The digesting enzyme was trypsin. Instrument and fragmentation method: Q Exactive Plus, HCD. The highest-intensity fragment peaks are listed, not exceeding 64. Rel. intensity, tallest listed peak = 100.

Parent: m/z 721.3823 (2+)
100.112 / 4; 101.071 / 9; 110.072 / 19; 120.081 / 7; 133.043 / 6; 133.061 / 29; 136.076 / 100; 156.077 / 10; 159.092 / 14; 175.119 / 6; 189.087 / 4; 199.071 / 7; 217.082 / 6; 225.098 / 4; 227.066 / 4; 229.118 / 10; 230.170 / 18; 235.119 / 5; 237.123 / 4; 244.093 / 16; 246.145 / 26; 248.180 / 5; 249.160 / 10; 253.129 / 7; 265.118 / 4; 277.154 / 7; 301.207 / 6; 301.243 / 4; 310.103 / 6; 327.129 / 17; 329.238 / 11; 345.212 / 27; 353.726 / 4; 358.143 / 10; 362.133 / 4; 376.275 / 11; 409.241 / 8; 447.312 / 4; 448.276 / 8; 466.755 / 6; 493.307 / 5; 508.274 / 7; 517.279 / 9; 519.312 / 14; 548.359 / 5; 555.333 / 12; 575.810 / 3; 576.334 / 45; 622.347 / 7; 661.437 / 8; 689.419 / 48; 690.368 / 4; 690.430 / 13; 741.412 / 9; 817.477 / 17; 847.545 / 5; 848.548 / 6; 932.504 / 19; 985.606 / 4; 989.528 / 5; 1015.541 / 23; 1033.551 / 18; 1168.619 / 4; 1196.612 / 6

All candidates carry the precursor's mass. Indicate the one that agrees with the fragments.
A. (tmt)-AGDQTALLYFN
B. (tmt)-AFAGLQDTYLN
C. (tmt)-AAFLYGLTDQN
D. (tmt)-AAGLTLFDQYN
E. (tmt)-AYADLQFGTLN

Choice B, (tmt)-AFAGLQDTYLN.

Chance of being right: 99%
Peaks accounted for:
133.061 y1
246.145 y2
301.207 b1
448.276 b2
519.312 b3
576.334 b4
689.419 b5
817.477 b6
932.504 b7
1033.551 b8
1196.612 b9
229.118 y2-NH3
1015.541 b8-H2O
1168.619 a9
189.087 DT-CO internal
199.071 DT-H2O internal
217.082 DT internal
237.123 TY-CO internal
244.093 QD internal
249.160 YL-CO internal
265.118 TY internal
277.154 YL internal
101.071 imm(Q)
120.081 imm(F)
136.076 imm(Y)
230.170 whole tag